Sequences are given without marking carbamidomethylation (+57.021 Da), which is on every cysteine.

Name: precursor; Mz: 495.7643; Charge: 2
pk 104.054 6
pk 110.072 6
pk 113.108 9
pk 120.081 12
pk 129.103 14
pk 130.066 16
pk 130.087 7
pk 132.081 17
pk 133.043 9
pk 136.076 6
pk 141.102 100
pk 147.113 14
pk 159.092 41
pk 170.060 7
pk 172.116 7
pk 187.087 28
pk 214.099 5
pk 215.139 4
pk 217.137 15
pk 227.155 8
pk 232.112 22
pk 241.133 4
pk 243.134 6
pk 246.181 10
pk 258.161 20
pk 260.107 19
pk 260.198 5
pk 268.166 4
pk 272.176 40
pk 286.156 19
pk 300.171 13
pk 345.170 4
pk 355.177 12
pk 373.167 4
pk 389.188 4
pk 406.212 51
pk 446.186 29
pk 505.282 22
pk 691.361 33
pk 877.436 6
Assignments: 406.212: y(3)+; 159.092: imm. W; 272.176: a(2)+; 691.361: y(5)+; 446.186: int(WVC); 505.282: y(4)+; 147.113: y(1)+; 129.103: y(1)-H2O+; 300.171: b(2)+; 246.181: y(2)+; 133.043: imm. C(cam); 130.087: y(1)-NH3+; 877.436: y(6)+; 389.188: y(3)-NH3+
ID: LWWVCVK, confident, 99%
Precursor mass error: -1.7 ppm; Share of listed intensity explained: 45%; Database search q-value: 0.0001; Protein: Large ribosomal subunit protein uL29m (mrpl4, Q7S910); Position in protein: 142-148; Taxon: Neurospora crassa; Neutral mass: 989.514 Da

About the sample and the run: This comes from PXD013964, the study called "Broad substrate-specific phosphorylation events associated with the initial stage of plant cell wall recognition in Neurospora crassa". The biological material was derived from Neurospora crassa. Conditions of this sample: strain: FGSC 2489; genotype: wild type; medium: Vogel's salts, pre-grown on 2% sucrose; treatment: D-galacturonic acid + L-rhamnose; dose: 1 mM each; time: 2 minute. Enzyme: trypsin. Source instrument: Q Exactive.